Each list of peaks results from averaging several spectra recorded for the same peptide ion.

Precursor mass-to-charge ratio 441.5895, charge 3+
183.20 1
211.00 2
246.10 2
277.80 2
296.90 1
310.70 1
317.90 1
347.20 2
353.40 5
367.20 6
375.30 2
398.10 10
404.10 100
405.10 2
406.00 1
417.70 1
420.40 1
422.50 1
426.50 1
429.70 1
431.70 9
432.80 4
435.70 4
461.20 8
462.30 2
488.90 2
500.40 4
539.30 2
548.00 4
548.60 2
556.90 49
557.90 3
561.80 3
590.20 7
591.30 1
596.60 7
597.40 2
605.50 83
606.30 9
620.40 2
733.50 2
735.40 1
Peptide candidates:
- LPLRGPVENTAR (very high)
Modifications: none; Molecular formula: C57H99N19O17; Backbone bonds with an ion: 6 of 11; Order taken from the database: R4-V7, N9-T10, A11-R12
Ions assigned:
183.20 1 unassigned
211.00 2 unassigned
246.10 2 y2
277.80 2 unassigned
296.90 1 unassigned
310.70 1 unassigned
317.90 1 unassigned
347.20 2 unassigned
353.40 5 unassigned
367.20 6 b7^2
375.30 2 unassigned
398.10 10 y11-18^3
404.10 100 y11^3
405.10 2 unassigned
406.00 1 unassigned
417.70 1 unassigned
420.40 1 unassigned
422.50 1 unassigned
426.50 1 unassigned
429.70 1 unassigned
431.70 9 b8^2
432.80 4 unassigned
435.70 4 precursor-18^3
461.20 8 y4
462.30 2 unassigned
488.90 2 unassigned
500.40 4 y9^2
539.30 2 unassigned
548.00 4 unassigned
548.60 2 unassigned
556.90 49 y10^2
557.90 3 unassigned
561.80 3 unassigned
590.20 7 y5
591.30 1 y5 isotope
596.60 7 unassigned
597.40 2 unassigned
605.50 83 y11^2
606.30 9 unassigned
620.40 2 unassigned
733.50 2 unassigned
735.40 1 unassigned

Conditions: The sample was sourced from Escherichia coli. Fragmentation was carried out by CID. Fragment tolerance: 0.5 m/z.